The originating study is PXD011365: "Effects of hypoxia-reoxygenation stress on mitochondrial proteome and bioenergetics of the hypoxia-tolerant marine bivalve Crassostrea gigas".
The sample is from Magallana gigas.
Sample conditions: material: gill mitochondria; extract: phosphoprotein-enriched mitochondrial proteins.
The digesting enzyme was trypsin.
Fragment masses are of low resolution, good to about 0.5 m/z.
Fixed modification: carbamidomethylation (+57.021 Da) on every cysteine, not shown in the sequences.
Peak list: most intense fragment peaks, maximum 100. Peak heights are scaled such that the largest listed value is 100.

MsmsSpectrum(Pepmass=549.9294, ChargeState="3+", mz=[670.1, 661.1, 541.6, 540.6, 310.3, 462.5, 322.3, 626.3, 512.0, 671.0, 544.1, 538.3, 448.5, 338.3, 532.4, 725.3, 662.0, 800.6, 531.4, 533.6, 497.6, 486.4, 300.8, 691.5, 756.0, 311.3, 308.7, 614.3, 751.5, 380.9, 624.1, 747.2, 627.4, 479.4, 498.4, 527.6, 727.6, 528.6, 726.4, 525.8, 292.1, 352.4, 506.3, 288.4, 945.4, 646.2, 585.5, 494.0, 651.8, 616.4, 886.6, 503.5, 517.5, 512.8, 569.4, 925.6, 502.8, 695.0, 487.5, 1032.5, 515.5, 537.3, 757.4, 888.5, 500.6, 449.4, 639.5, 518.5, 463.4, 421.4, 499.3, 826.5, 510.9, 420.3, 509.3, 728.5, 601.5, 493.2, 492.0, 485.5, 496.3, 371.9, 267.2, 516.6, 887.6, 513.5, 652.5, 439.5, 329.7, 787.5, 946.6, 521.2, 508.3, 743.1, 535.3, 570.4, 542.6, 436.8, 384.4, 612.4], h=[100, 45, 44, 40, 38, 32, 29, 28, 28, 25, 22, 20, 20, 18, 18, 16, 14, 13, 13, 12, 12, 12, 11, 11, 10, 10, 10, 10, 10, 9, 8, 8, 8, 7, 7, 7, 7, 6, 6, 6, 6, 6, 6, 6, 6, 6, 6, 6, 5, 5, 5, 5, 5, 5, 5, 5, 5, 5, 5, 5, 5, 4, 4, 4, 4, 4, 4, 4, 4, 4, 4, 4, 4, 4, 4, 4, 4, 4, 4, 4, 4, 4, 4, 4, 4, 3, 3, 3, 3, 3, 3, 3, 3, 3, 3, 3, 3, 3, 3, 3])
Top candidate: HELVHSGYVGGSDYK - very strong
PTMs: none
Monoisotopic mass: 1646.7689 Da
Share of listed intensity explained: 46%
Measured neutral mass: 1646.766 Da
Explained peaks: 670.1 [b13++]; 661.1 [b13-H2O++]; 540.6 [b10++]; 310.3 [y2]; 462.5 [b8++]; 626.3 [y6]; 512.0 [b9++]; 544.1 [prec-H2O+++]; 725.3 [y7]; 531.4 [b10-H2O++]; 691.5 [y13++]; 756.0 [y14++]; 308.7 [b5++ or b8+++]; 751.5 [b14++]; 380.9 [b7++]; 627.4 [y6 iso1]; 479.4 [b4]; 726.4 [y7 iso1]; 945.4 [y9]; 616.4 [b5]; 1032.5 [y10]; 888.5 [y8]; 267.2 [b2]; 946.6 [y9 iso1]